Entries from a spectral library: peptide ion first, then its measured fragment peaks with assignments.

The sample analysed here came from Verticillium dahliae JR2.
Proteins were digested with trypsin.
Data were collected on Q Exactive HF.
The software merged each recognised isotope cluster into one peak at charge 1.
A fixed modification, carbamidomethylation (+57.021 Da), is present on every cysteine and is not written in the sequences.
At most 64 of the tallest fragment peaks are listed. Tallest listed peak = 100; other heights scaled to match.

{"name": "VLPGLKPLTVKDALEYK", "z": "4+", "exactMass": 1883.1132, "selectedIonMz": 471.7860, "peaks": [[130.09,17.0,"y_1-NH3"],[130.11,6.5],[136.08,19.0,"Imm-Y"],[143.12,2.5],[147.11,23.7,"y_1"],[155.08,31.0,"internal PG"],[157.13,4.1,"internal AL-CO"],[159.08,2.0,"internal DA-CO"],[173.13,6.0,"internal TV-CO"],[175.12,2.0],[182.08,1.5],[183.15,12.6,"internal LP-CO"],[185.13,2.4,"internal AL"],[185.16,100.0,"a_2"],[187.07,2.2,"internal DA"],[197.16,2.2],[201.12,1.3,"internal TV"],[211.14,7.0,"internal LP"],[213.16,23.3,"b_2"],[222.35,4.5],[226.12,1.3],[240.17,2.0],[242.18,6.5,"internal LK"],[243.13,4.6,"internal LE"],[268.17,27.5,"internal LPG"],[289.71,2.3],[292.16,4.5,"y_2-H2O"],[294.18,4.0],[300.15,4.7,"internal DAL"],[305.11,1.4],[310.18,57.7,"y_2"],[339.24,1.8,"internal LKP"],[340.23,1.6],[362.17,1.3],[393.25,6.1],[396.26,15.0,"internal PGLK"],[411.26,1.8,"internal PLTV"],[419.00,1.4],[421.21,9.8,"y_3-H2O"],[428.25,1.3],[429.20,5.2,"internal DALE"],[439.22,6.3,"y_3"],[552.30,6.2,"y_4"],[557.29,6.2],[590.33,1.5,"y_10²⁺"],[606.39,2.2,"internal PGLKPL"],[623.34,10.9,"y_5"],[689.43,2.6],[702.91,1.6,"y_12²⁺"],[704.40,1.4],[707.44,8.4],[738.36,35.2,"y_6"],[787.95,1.5,"y_14²⁺"],[788.49,4.0],[806.51,10.5],[838.49,1.4],[866.46,20.2,"y_7"],[965.52,2.3,"y_8"],[966.55,1.9],[967.54,2.5],[968.56,2.1],[1066.56,2.5,"y_9"],[1276.70,16.8,"y_11"],[1671.96,4.0,"y_15"]]}
Confidence: near certain

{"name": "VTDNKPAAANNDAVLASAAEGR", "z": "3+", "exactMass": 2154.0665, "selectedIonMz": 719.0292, "peaks": [[157.13,2.7,"internal LA-CO"],[158.09,2.8,"y_1-NH3"],[159.08,2.8,"internal AS"],[169.10,2.0,"internal PA"],[173.13,10.7,"a_2"],[175.12,4.1,"y_1"],[185.13,2.8,"internal LA"],[185.16,3.5,"internal VL-CO"],[201.12,11.0,"b_2"],[213.16,3.6,"internal VL"],[215.11,2.5,"y_2-NH3"],[217.08,2.1,"internal TD"],[226.12,3.3],[229.09,3.3,"internal NN"],[230.08,4.8,"internal DN"],[232.14,18.9,"y_2"],[240.13,5.6,"internal PAA"],[243.15,2.5,"internal NK"],[301.11,5.6,"internal NDA"],[311.17,4.5,"internal PAAA"],[316.15,2.3,"b_3"],[323.14,2.8],[327.09,2.7],[341.14,2.4],[344.12,5.8,"internal NND"],[358.17,2.2,"internal DNK"],[361.18,4.5,"y_3"],[381.10,1.3],[398.13,3.6],[415.15,6.2],[430.19,3.1,"b_4"],[432.22,14.5,"y_4"],[442.20,2.4],[486.18,1.5],[503.26,16.5,"y_5"],[541.26,3.5,"b_5-NH3"],[558.29,4.3,"b_5"],[590.29,52.9,"y_6"],[592.28,2.6],[619.29,2.5],[627.30,1.9],[643.31,4.0,"y_7-H2O"],[654.28,7.1],[661.33,84.7,"y_7"],[698.34,3.3],[726.37,2.5,"b_7"],[756.39,3.8],[769.38,2.8],[774.41,100.0,"y_8"],[780.40,1.7,"b_8-NH3"],[782.38,2.7],[797.42,8.3,"b_8"],[868.45,7.9,"b_9"],[873.48,36.0,"y_9"],[896.43,2.3],[944.51,15.1,"y_10"],[1011.45,6.7],[1059.55,4.9],[1112.49,4.6],[1194.55,4.7],[1211.57,10.0,"b_12"],[1265.57,7.3,"b_13-NH3"],[1282.61,8.0,"b_13"],[1283.59,2.0]]}
Confidence: near certain